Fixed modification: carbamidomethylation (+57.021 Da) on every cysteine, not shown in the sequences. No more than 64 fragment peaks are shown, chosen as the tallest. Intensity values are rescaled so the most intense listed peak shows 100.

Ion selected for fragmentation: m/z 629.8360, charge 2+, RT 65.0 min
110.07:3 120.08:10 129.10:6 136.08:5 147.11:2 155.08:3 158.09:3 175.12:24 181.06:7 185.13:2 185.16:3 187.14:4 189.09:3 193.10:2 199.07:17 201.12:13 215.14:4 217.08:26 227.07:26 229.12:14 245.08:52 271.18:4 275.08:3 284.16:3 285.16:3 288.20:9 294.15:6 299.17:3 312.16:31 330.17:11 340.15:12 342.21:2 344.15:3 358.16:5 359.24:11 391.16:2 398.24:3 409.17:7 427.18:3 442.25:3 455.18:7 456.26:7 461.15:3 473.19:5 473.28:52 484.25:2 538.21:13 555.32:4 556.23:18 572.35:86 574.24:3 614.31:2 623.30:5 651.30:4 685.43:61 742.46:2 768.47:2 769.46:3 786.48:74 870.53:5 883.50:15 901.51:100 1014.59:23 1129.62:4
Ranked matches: {"EDIDTLVNAIR": "99%"}
Mods: none
Calculated monoisotopic mass: 1257.6565 Da
Share of listed intensity explained: 82%
Cleavages seen: 10 of 10
Residues whose order the peaks leave open: none
What each peak is: 158.09 -> y1-NH3+ | 175.12 -> y1+ | 185.13 -> internal AI | 187.14 -> internal TL-CO | 201.12 -> internal DI-CO | 215.14 -> internal TL | 217.08 -> a2+ | 227.07 -> b2-H2O+ | 229.12 -> internal DI | 245.08 -> b2+ | 271.18 -> y2-NH3+ | 285.16 -> internal VNA | 288.20 -> y2+ | 299.17 -> internal NAI | 330.17 -> a3+ | 340.15 -> b3-H2O+ | 342.21 -> y3-NH3+ | 344.15 -> internal DID | 358.16 -> b3+ | 359.24 -> y3+ | 398.24 -> internal LVNA | 442.25 -> y8-H2O++ | 455.18 -> b4-H2O+ | 456.26 -> y4-NH3+ | 473.19 -> b4+ | 473.28 -> y4+ | 555.32 -> y5-NH3+ | 556.23 -> b5-H2O+ | 572.35 -> y5+ | 574.24 -> b5+ | 685.43 -> y6+ | 768.47 -> y7-H2O+ | 769.46 -> y7-NH3+ | 786.48 -> y7+ | 883.50 -> y8-H2O+ | 901.51 -> y8+ | 1014.59 -> y9+ | 1129.62 -> y10+

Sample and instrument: The protease used was trypsin. Precursors were fragmented using HCD; instrument: Orbitrap Exploris 480.